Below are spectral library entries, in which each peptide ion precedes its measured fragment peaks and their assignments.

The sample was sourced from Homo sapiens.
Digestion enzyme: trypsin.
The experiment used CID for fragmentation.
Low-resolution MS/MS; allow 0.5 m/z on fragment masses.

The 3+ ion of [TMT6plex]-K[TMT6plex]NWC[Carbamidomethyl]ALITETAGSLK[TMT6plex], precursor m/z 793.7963
376.31 38 y1
489.38 19 y2
559.63 24
576.37 20 y3
616.48 80 b6(2+)
617.38 20
633.47 84 y4
634.50 21 y4+i
673.10 100 b7(2+)
701.47 20 b2
704.46 33 y5
714.40 20 b8-H2O(2+)
723.25 37
724.09 35
728.15 19
736.14 21
741.82 26
742.99 28
750.01 20
753.68 30
754.58 19
756.01 30
758.38 27
760.29 24
761.16 23
764.15 23
766.22 27
767.22 23
772.00 28
773.02 35
774.03 48
775.69 29
776.51 41
777.63 55
778.68 53
779.69 62
780.69 32
781.59 30
782.39 33
783.51 36
785.03 28
805.57 32 y6
816.72 19
824.42 18
829.63 42
838.54 73 b10(2+)
839.44 20
842.00 20
853.53 19
855.84 18
865.13 92
866.07 25
873.78 49
874.57 45
879.28 21
880.60 20
902.55 64 b12(2+)
903.68 20
946.16 41 b13(2+)
959.48 26
993.36 22
994.14 28
1002.78 23 b14(2+)
1035.47 50 y8
Assignment confidence: 0.99

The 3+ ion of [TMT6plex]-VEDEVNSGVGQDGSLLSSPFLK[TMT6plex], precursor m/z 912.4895
376.38 14 y1
473.33 10
580.04 10
733.48 100 y4
734.46 75
735.45 22
749.94 10
758.58 17 b13(2+)
759.42 11
784.49 16
789.70 11 y13(2+)
793.17 21
793.97 11
801.49 31 b5
802.45 37
803.35 11
820.52 53 y5
821.49 43
822.46 16
840.65 15
841.49 22
849.66 70 b15-H2O(2+)
850.35 29
851.03 13
858.64 20 b15(2+) or y15-H2O(2+)
859.54 17
862.69 9
871.47 13
872.49 12
880.23 11
889.63 9
890.57 9
891.65 11
892.56 13
895.34 12
896.43 8
897.61 18
901.11 34
907.44 18 y6
915.55 14
916.41 9
924.37 9
949.71 18 b17-H2O(2+)
950.61 20
958.72 32 b17(2+)
959.55 32
984.65 18
985.61 11
992.76 9
993.69 35
994.52 10
1002.50 23 b7
1003.58 14
1017.50 8 y18(2+)
1018.56 12
1020.55 18 y7
1021.59 21
1022.58 8
1059.61 8 b8
1158.52 39 b9
1159.48 43
1160.44 19
1181.25 11
1352.51 10
Assignment confidence: 0.99